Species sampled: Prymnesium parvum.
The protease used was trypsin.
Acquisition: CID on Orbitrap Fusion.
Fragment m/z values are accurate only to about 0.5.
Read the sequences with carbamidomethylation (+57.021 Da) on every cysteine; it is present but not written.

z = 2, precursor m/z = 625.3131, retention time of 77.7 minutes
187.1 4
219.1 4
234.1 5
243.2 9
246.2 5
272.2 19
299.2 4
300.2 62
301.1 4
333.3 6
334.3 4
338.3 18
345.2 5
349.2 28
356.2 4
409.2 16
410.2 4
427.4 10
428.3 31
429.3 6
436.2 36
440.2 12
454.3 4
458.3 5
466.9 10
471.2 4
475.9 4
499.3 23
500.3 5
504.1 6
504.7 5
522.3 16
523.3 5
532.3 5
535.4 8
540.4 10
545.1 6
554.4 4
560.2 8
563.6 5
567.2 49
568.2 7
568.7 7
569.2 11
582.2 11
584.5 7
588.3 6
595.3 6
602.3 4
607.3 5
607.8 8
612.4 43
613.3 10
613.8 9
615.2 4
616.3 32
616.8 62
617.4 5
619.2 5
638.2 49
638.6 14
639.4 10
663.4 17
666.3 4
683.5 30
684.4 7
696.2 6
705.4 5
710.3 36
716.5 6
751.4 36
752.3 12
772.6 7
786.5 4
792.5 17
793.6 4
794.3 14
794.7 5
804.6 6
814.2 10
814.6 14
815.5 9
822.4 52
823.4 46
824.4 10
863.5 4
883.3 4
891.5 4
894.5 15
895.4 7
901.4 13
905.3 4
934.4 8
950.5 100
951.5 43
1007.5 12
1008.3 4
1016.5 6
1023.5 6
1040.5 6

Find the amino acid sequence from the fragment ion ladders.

In neutral form, the 2+ precursor at m/z 625.3131 has a mass of 1248.612 Da.

y ladder, read from the C-terminal end, beginning with water plus a proton (19.018):
y2 234.1: +215.1 = tentatively K/Q + S, or N + T, order unknown
y3 349.2: +115.1 = D
y4 436.2: +87.0 = S
y5 567.2: +131.0 = M
y6 638.2: +71.0 = A
y7 751.4: +113.2 = L/I
y8 822.4: +71.0 = A
y9 950.5: +128.1 = K/Q
Spacing between the final y ion and MH+: 299.1 = tentatively L/I + W, order unknown

b series read N-terminus first; origin at a proton (1.007):
b2 300.2: +299.2 = tentatively L/I + W, order unknown
b3 428.3: +128.1 = K/Q
b4 499.3: +71.0 = A
b5 612.4: +113.1 = L/I
b6 683.5: +71.1 = A
b7 814.6: +131.1 = M
b8 901.4: +86.8 = S
b9 1016.5: +115.1 = D
The whole peptide (MH+ - H2O) lies 215.1 above the last b ion, matching tentatively K/Q + S, or N + T, order unknown

So far the sequence reads {299.2}(K/Q)ALAMSD{215.1}, with masses in place of the unread parts. L = Leu or Ile.

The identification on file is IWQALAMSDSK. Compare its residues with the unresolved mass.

IW weighs 299.163, for the gap of 299.2.
SK weighs 215.127, for the gap of 215.1.
The peptide's calculated mass is 1248.617 Da.

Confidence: confident, 99%
Peak assignments:
y9+ 950.5
b2+ 300.2
y8+ 822.4
y6+ 638.2
y5+ 567.2
y9+ iso1 951.5
b5+ 612.4
y4+ 436.2
y7+ 751.4
parent-H2O++ 616.3
b3+ 428.3
b6+ 683.5
y3+ 349.2
b4+ 499.3
a2+ 272.2
b7+ 814.6
b8+ 901.4
y7+ iso1 752.3
b5+ iso1 613.3
y9-H2O++ 466.9
b7+ iso1 815.5
y5+ iso1 568.2
b6+ iso1 684.4
b5-NH3+ 595.3
b9+ 1016.5
b3+ iso1 429.3
b4+ iso1 500.3
y2+ 234.1
b6-NH3+ 666.3